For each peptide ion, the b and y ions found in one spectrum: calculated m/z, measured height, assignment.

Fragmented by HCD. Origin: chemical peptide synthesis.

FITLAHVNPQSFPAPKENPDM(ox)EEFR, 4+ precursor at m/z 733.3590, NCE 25
m/z 175.119 intensidad 5 "y1"
m/z 226.119 intensidad 13 "y3++"
m/z 261.160 intensidad 27 "b2"
m/z 322.187 intensidad 4 "y2"
m/z 362.207 intensidad 6 "b3"
m/z 448.753 intensidad 5 "b8++"
m/z 470.197 intensidad 3 "y7++"
m/z 497.279 intensidad 5 "b9++"
m/z 525.908 intensidad 19 "y13+++"
m/z 561.309 intensidad 7 "b10++"
m/z 574.931 intensidad 5 "y14+++"
m/z 580.273 intensidad 2 "y4"
m/z 604.825 intensidad 14 "b11++"
m/z 678.359 intensidad 2 "b12++"
m/z 678.979 intensidad 20 "y17+++"
m/z 683.388 intensidad 3 "b6"
m/z 704.314 intensidad 37 "y11++"
m/z 739.833 intensidad 7 "y12++"
m/z 782.456 intensidad 3 "b7"
m/z 788.359 intensidad 100 "y13++"
m/z 795.702 intensidad 3 "y20+++"
m/z 819.381 intensidad 5 "y21+++"
m/z 857.076 intensidad 5 "y22+++"
m/z 861.893 intensidad 11 "y14++"
m/z 870.416 intensidad 3 "b23+++"
m/z 890.759 intensidad 44 "y23+++"
m/z 896.499 intensidad 19 "b8"
m/z 905.409 intensidad 24 "y15++"
m/z 928.453 intensidad 3 "y24+++"
m/z 939.388 intensidad 3 "y7"
m/z 1017.965 intensidad 4 "y17++"
m/z 1074.986 intensidad 3 "y18++"
m/z 1208.642 intensidad 3 "b11"
m/z 1355.711 intensidad 2 "b12"

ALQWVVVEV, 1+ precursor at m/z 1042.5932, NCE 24
m/z 313.187 intensidad 13 "b3"
m/z 499.266 intensidad 25 "b4"
m/z 598.335 intensidad 79 "b5"
m/z 697.403 intensidad 100 "b6"
m/z 796.472 intensidad 72 "b7"
m/z 925.514 intensidad 38 "b8"

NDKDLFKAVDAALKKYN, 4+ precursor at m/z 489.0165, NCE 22
m/z 133.061 intensidad 14 "y1"
m/z 230.077 intensidad 9 "b2"
m/z 296.124 intensidad 3 "y2"
m/z 333.203 intensidad 8 "y5++"
m/z 358.172 intensidad 5 "b3"
m/z 364.873 intensidad 6 "y10+++"
m/z 368.721 intensidad 3 "y6++"
m/z 404.240 intensidad 100 "y7++"
m/z 407.571 intensidad 11 "y11+++"
m/z 431.227 intensidad 6 "b7++"
m/z 456.594 intensidad 5 "y12+++"
m/z 461.753 intensidad 6 "y8++"
m/z 473.199 intensidad 32 "b4"
m/z 494.289 intensidad 81 "y13+++"
m/z 511.287 intensidad 13 "y9++"
m/z 532.631 intensidad 6 "y14+++"
m/z 546.806 intensidad 53 "y10++"
m/z 552.314 intensidad 16 "y4"
m/z 553.314 intensidad 6 "b15+++"
m/z 573.793 intensidad 78 "b10++"
m/z 575.330 intensidad 42 "y15+++"
m/z 586.283 intensidad 10 "b5"
m/z 607.668 intensidad 8 "b16+++"
m/z 609.312 intensidad 11 "b11++"
m/z 610.854 intensidad 21 "y11++"
m/z 613.672 intensidad 66 "y16+++"
m/z 644.830 intensidad 12 "b12++"
m/z 665.398 intensidad 7 "y5"
m/z 733.352 intensidad 20 "b6"

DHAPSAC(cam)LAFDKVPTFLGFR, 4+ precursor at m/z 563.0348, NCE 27
m/z 175.119 intensidad 8 "y1"
m/z 246.650 intensidad 7 "y4++"
m/z 253.093 intensidad 14 "b2"
m/z 290.130 intensidad 10 "b6++"
m/z 320.184 intensidad 3 "y5++"
m/z 322.187 intensidad 3 "y2"
m/z 324.130 intensidad 29 "b3"
m/z 370.145 intensidad 24 "b7++"
m/z 379.209 intensidad 67 "y3"
m/z 419.235 intensidad 18 "y7++"
m/z 426.687 intensidad 21 "b8++"
m/z 492.293 intensidad 34 "y4"
m/z 508.215 intensidad 9 "b5"
m/z 532.816 intensidad 5 "y9++"
m/z 579.252 intensidad 37 "b6"
m/z 590.330 intensidad 11 "y10++"
m/z 639.361 intensidad 27 "y5"
m/z 657.301 intensidad 4 "b12++"
m/z 663.864 intensidad 63 "y11++"
m/z 699.382 intensidad 79 "y12++"
m/z 706.835 intensidad 25 "b13++"
m/z 739.283 intensidad 74 "b7"
m/z 740.409 intensidad 8 "y6"
m/z 755.924 intensidad 33 "y13++"
m/z 805.885 intensidad 15 "b15++"
m/z 837.462 intensidad 100 "y7"
m/z 852.367 intensidad 23 "b8"
m/z 879.419 intensidad 17 "b16++"
m/z 923.404 intensidad 14 "b9"
m/z 936.530 intensidad 16 "y8"
m/z 1064.625 intensidad 3 "y9"
m/z 1070.472 intensidad 3 "b10"
m/z 1185.499 intensidad 3 "b11"